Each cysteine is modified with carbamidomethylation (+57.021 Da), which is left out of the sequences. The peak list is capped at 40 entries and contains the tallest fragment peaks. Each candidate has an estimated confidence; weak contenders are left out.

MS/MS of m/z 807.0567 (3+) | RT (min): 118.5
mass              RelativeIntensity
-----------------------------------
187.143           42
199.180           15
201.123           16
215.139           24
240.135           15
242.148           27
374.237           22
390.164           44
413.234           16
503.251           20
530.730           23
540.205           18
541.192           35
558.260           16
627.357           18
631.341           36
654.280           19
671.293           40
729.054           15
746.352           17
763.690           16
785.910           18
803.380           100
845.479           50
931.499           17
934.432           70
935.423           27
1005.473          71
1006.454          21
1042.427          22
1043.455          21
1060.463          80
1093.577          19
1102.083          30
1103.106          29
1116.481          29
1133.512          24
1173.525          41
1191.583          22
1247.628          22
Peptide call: QGEAGDLPYEILQAMGDQENIK
Reliability: good
Other contenders: n/a
Molecular formula: C103H163N27O38S
Explained intensity: 59%
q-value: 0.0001
Protein: PTS system glucose-specific transporter subunit IICBA (BATR1942_04710, A0ABM5LVL4)
Protein's organism: Bacillus atrophaeus
Neutral mass: 2418.148 Da
What each peak is: 803.380 = y7, 1060.463 = b10, 1005.473 = y9, 934.432 = y8, 390.164 = int. PYE, 1173.525 = b11, 671.293 = b7, 631.341 = y5, 541.192 = b6-NH3, 1116.481 = y10-NH3, 242.148 = int. LQ, 1133.512 = y10, 1042.427 = b10-H2O, 374.237 = y3, 654.280 = b7-NH3, 540.205 = b6-H2O, 746.352 = y6, 558.260 = y10-H2O^2+

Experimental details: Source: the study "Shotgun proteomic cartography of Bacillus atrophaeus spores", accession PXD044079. The sample was sourced from Bacillus atrophaeus ATCC 9372. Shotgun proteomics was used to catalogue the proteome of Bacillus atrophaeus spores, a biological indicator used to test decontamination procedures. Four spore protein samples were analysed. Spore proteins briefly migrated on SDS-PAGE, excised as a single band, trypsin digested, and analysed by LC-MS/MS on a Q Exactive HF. Sample conditions: strain: ATCC 9372; material: spores; extract: SDS-PAGE single band, trypsin digest. Peptides were produced with trypsin as the protease. MS/MS acquired on Q Exactive HF.